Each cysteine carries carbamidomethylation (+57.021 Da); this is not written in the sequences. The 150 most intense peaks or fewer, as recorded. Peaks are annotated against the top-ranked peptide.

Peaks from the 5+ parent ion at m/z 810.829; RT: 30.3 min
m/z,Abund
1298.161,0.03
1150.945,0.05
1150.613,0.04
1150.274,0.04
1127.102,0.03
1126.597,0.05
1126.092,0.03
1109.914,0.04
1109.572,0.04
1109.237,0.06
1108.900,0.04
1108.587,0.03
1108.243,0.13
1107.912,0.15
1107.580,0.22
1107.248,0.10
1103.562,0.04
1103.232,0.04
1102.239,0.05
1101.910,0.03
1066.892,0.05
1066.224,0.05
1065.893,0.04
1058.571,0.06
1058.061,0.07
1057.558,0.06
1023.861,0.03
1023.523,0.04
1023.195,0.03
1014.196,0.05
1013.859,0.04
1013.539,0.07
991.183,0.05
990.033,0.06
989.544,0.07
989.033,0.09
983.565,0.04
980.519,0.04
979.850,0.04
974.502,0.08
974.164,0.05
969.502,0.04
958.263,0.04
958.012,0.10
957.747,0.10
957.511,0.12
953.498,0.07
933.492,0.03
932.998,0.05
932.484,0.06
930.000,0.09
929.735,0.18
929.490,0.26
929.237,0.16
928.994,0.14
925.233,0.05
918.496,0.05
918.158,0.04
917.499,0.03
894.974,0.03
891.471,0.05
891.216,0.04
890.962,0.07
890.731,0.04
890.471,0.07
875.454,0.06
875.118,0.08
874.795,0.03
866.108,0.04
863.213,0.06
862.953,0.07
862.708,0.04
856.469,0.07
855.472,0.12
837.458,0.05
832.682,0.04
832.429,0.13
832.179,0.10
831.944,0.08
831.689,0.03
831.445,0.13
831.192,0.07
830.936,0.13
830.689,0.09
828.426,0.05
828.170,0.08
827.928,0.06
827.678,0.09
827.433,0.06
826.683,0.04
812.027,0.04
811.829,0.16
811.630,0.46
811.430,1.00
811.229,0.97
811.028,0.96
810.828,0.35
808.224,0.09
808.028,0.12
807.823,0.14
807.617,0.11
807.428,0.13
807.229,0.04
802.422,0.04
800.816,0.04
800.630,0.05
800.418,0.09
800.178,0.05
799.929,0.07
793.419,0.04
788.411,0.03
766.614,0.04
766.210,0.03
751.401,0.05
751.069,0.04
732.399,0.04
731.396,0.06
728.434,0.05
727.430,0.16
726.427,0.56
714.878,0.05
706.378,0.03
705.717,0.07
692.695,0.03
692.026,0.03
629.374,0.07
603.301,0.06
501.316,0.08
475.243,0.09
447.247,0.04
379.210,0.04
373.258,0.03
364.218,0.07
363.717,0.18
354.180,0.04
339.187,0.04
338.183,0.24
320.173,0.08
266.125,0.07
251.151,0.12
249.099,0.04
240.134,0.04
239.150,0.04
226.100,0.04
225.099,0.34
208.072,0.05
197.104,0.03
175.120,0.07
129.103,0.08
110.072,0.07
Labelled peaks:
110.072 H immonium
175.120 y1
197.104 a2
225.099 b2
226.100 b2 isotope
251.151 HL internal
266.125 HQ internal
320.173 b3-H2O
338.183 b3
339.187 b3 isotope
354.180 PQQ internal
363.717 y6²⁺
364.218 y6²⁺ isotope
373.258 y3
379.210 LHQ internal
447.247 a4
475.243 b4
501.316 y4
603.301 b5
629.374 y5
692.026 b17³⁺
714.878 b12²⁺
726.427 y6
727.430 y6 isotope
728.434 y6 2nd isotope
731.396 b6
732.399 b6 isotope
751.069 y18³⁺
751.401 y18³⁺ isotope
793.419 y32⁵⁺
807.229 parent-H2O⁵⁺
807.428 parent-NH3⁵⁺
810.828 parent⁵⁺
811.028 parent⁵⁺ isotope
811.229 parent⁵⁺ 2nd isotope
811.430 parent⁵⁺ 3rd isotope
827.433 b14-NH3²⁺
827.928 b14-NH3²⁺ isotope
828.426 b14-NH3²⁺ 2nd isotope
837.458 y7-H2O
855.472 y7
856.469 y7 isotope
874.795 y21³⁺
917.499 y22³⁺
932.484 y15²⁺
974.164 b24³⁺
974.502 b24³⁺ isotope
980.519 y16-NH3²⁺
983.565 y8
989.033 y16²⁺
989.544 y16²⁺ isotope
1013.539 b9
1023.195 b25³⁺
1023.523 b25³⁺ isotope
1023.861 b25³⁺ 2nd isotope
1057.558 y17²⁺
1058.061 y17²⁺ isotope
1058.571 y17²⁺ 2nd isotope
1065.893 b26³⁺
1066.224 b26³⁺ isotope
1107.248 y27³⁺
1107.580 y27³⁺ isotope
1107.912 y27³⁺ 2nd isotope
1108.243 y27³⁺ 3rd isotope
1108.900 b27³⁺
1109.237 b27³⁺ isotope
1109.572 b27³⁺ 2nd isotope
1109.914 b27³⁺ 3rd isotope
1126.092 y18²⁺
1126.597 y18²⁺ isotope
1127.102 y18²⁺ 2nd isotope
Proposed peptides:
* SHLHQKPGQTWKNKEHHLSDREFVFKEPQQVVR | 0.99
Theoretical neutral mass: 4049.0885 Da; Share of listed intensity explained: 60%; Cleavages seen: 21 of 32; Organism: Homo sapiens; Order not fixed by the main ion series: P7-Q9, T10-W11, N13-E15, S19-V24

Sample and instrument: The sample originates from Homo sapiens. Digestion: trypsin. Fragmentation technique: HCD.